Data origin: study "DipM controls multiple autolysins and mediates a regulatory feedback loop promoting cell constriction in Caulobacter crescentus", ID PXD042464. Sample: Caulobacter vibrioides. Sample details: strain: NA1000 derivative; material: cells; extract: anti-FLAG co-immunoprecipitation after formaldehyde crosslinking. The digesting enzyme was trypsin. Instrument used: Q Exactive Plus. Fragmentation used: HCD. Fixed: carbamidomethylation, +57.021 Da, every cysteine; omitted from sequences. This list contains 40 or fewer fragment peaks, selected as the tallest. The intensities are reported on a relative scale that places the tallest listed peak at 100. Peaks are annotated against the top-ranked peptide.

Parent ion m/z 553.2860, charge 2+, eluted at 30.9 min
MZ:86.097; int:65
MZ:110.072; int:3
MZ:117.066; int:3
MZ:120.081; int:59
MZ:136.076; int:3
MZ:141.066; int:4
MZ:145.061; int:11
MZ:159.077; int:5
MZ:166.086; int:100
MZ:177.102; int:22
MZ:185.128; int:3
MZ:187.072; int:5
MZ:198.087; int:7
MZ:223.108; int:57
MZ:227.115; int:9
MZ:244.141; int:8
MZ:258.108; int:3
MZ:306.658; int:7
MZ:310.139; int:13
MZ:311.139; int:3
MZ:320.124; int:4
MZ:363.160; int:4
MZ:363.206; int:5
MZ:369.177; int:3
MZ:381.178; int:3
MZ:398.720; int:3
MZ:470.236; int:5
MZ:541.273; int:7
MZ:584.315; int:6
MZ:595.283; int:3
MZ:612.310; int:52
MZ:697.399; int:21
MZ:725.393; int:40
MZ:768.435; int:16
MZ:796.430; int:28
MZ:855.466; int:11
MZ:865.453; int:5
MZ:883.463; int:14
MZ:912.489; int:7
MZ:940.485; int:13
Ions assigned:
166.086,y_1 +F
223.108,y_2 +G
310.139,y_3 +S
381.178,y_4 +A
244.141,b_2 +SR
470.236,b_4 +PE
541.273,b_5 +A
612.310,b_6 +A
306.658,b_6²⁺
725.393,b_7 +I
796.430,b_8 +A
398.720,b_8²⁺
883.463,b_9 +S
940.485,b_10 +G
227.115,b_2-NH3
595.283,b_6-NH3
865.453,b_9-H2O
584.315,a_6
697.399,a_7
768.435,a_8
855.466,a_9
912.489,a_10
117.066,int SG-CO
141.066,int AS-H2O
145.061,int SG
159.077,int AS
185.128,int AI
369.177,int PEAA
86.097,imm. L/I
120.081,imm. F
Ranked matches:
- SRPEAAIASGF (almost certain)
Modifications: none
Formula: C48H76N14O16
Precursor mass error: +1.0 ppm
Matched intensity: 91%
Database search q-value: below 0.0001
Source protein: 2-isopropylmalate synthase (leuA, B8H607)
Observed mass: 1104.557 Da